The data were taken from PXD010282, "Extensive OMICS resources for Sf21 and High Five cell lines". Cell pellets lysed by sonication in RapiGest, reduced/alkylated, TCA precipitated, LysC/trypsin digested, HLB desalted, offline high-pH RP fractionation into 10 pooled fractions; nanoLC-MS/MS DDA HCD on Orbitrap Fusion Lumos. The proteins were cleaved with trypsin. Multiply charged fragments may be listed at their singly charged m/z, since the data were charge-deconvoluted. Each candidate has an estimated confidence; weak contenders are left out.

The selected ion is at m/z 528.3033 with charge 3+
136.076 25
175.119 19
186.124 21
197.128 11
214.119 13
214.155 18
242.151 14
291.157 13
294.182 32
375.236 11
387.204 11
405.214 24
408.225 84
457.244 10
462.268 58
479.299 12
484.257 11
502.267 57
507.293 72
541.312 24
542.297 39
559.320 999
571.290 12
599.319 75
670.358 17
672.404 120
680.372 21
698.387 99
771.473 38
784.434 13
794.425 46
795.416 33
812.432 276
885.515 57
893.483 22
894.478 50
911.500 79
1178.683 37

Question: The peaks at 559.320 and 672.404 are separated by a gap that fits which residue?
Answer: The interval measures 113.084 and matches leucine or isoleucine (L/I), residue mass 113.084.

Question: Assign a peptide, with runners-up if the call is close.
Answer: QIYPPVNVLPSLSR
Certainty: near certain

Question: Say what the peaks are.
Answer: 559.32: y5, 812.43: b7, 672.40: y6, 698.39: b6, 408.23: int PPVN, 911.50: b8, 599.32: b5, 507.29: int PPVNV, 462.27: y4, 502.27: b4, 885.52: y8, 894.48: b8-NH3, 794.43: b7-H2O, 542.30: y5-NH3, 771.47: y7, 1178.68: y11, 294.18: int PPV, 136.08: Imm-Y, 405.21: b3, 893.48: b8-H2O, 186.12: int VN-CO, 680.37: b6-H2O, 175.12: y1, 214.16: a2, 242.15: b2, 214.12: int VN, 784.43: a7, 484.26: b4-H2O, 375.24: y3, 387.20: b3-H2O, 197.13: int PV, 457.24: int YPPV